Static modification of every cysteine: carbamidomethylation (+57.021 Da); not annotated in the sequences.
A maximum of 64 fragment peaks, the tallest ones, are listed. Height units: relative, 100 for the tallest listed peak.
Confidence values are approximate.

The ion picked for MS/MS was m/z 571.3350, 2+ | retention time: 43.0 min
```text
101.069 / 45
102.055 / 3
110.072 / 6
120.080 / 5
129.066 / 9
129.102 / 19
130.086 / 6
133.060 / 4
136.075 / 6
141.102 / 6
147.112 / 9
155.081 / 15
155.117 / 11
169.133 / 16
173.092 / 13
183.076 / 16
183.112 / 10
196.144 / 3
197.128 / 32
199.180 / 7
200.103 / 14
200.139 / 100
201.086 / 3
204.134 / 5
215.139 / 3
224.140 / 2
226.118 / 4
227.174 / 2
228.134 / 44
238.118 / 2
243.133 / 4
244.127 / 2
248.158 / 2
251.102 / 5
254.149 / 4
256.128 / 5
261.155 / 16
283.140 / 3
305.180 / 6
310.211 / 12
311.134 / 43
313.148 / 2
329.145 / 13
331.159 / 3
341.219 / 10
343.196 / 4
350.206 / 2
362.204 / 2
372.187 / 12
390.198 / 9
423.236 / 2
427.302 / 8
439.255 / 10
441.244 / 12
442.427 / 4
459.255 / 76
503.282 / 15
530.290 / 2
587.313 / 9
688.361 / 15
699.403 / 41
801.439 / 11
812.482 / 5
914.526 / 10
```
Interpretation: NIILTGAPGTGK (prob. 90%)
Modifications: none; Explained intensity: 44%; Bonds covered: 10 of 11; Protein match: AAA+ ATPase domain-containing protein (HMPREF9195_00777, A0AA87TGV9); Protein positions: 188-199; Observed mass: 1140.655 Da; Residues the ladder does not order: N1-I2
Fragment annotation: 129.102 is y1-H2O, 130.086 is y1-NH3, 147.112 is y1, 200.139 is a2, 204.134 is y2, 226.118 is internal-GAP, 228.134 is b2, 238.118 is internal-PGT-H2O, 256.128 is internal-PGT, 283.140 is internal-GAPG, 305.180 is y3, 313.148 is internal-PGTG, 341.219 is b3, 343.196 is internal-LTGA, 362.204 is y4, 441.244 is y5-H2O, 459.255 is y5, 530.290 is y6, 587.313 is y7, 688.361 is y8, 801.439 is y9, 914.526 is y10

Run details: Sample conditions: material: cell pellet. The peptides result from digestion with trypsin. The peptides were measured on Q Exactive.